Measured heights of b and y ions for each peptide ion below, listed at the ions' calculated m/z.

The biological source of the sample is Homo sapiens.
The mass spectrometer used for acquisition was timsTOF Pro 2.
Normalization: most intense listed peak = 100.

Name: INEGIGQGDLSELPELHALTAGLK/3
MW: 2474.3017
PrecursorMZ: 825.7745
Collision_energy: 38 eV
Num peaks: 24
317.218 40 y_3
414.198 54 b_4
489.303 35 y_5
527.282 49 b_5
575.335 58 y_11^2+
584.304 38 b_6
602.387 53 y_6
631.877 49 y_12^2+
673.424 78 y_7
739.914 100 y_14^2+
769.384 55 b_8
810.483 53 y_8
853.970 50 y_16^2+
882.481 60 y_17^2+
923.567 50 y_9
937.468 64 b_18^2+
946.510 93 y_18^2+
975.021 41 y_19^2+
1031.563 50 y_20^2+
1052.610 57 y_10
1060.073 50 y_21^2+
1124.595 58 y_22^2+
1149.663 26 y_11
1262.747 25 y_12

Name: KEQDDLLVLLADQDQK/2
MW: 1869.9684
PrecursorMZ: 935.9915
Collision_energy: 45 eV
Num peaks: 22
258.145 79 b_2
275.171 38 y_2
390.198 55 y_3
501.230 55 b_4
518.257 40 y_4
616.257 64 b_5
633.284 56 y_5
704.321 93 y_6
729.341 72 b_6
817.405 100 y_7
842.425 49 b_7
930.489 38 y_8
941.494 61 b_8
1029.557 58 y_9
1054.578 22 b_9
1142.642 37 y_10
1167.662 30 b_10
1238.699 51 b_11
1255.726 44 y_11
1353.726 49 b_12
1485.780 21 y_13
1596.812 6 b_14

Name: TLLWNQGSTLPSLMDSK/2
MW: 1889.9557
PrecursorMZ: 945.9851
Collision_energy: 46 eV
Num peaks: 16
328.223 32 b_3
349.172 61 y_3
480.212 80 y_4
514.302 41 b_4
593.296 24 y_5
680.328 89 y_6
756.404 72 b_6
777.381 15 y_7
900.457 100 b_8
991.513 50 y_9
1001.505 71 b_9
1078.545 35 y_10
1135.566 97 y_11
1263.625 27 y_12
1377.668 37 y_13
1563.747 53 y_14

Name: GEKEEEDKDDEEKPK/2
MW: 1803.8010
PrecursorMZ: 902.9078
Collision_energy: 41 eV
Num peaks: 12
244.166 95 y_2
372.261 95 y_3
444.209 21 b_4
573.251 100 b_5
745.373 71 y_6
817.321 62 b_7
860.400 52 y_7
1060.443 50 b_9
1103.521 65 y_9
1232.564 46 y_10
1361.607 23 y_11
1561.650 72 b_13

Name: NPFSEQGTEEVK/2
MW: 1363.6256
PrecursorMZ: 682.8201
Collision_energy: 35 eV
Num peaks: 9
359.171 100 b_3
446.203 57 b_4
504.266 87 y_4
662.336 46 y_6
703.305 70 b_6
790.394 61 y_7
919.437 87 y_8
1006.469 63 y_9
1153.537 35 y_10

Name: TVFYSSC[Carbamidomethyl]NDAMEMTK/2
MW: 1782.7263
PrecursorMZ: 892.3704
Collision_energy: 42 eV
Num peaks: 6
508.244 100 y_4
639.284 68 y_5
939.391 55 y_8
1186.454 86 y_10
1273.486 57 y_11
1436.549 32 y_12

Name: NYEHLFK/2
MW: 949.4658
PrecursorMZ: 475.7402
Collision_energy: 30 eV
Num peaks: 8
294.181 46 y_2
407.265 75 y_3
544.215 57 b_4
544.324 68 y_4
657.299 13 b_5
673.367 100 y_5
804.367 37 b_6
836.430 59 y_6

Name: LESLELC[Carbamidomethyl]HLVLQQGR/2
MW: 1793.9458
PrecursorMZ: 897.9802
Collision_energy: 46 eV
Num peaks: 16
243.134 84 b_2
360.199 53 y_3
443.250 47 b_4
488.258 32 y_4
572.293 47 b_5
601.342 100 y_5
685.377 74 b_6
700.410 63 y_6
813.494 44 y_7
950.553 81 y_8
982.466 36 b_8
1095.550 70 b_9
1110.584 27 y_9
1194.619 49 b_10
1223.668 69 y_10
1552.826 6 y_13

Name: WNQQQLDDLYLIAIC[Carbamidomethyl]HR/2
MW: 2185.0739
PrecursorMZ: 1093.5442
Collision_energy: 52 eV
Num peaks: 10
301.130 54 b_2
429.188 48 b_3
472.209 80 y_3
585.293 68 y_4
656.330 100 y_5
685.305 22 b_5
769.414 38 y_6
882.498 45 y_7
1045.561 53 y_8
1388.699 28 y_11

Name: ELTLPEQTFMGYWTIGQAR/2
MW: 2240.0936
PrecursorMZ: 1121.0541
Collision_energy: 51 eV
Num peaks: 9
431.236 89 y_4
645.368 62 y_6
683.361 100 b_6
831.447 76 y_7
912.467 16 b_8
1051.532 88 y_9
1182.572 97 y_10
1410.661 51 b_12
1430.688 68 y_12

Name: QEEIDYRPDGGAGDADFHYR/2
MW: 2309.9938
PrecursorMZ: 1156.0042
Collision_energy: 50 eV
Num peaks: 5
622.310 100 y_4
934.427 59 b_7
1146.506 26 b_9
1165.502 70 y_11
1503.635 61 b_14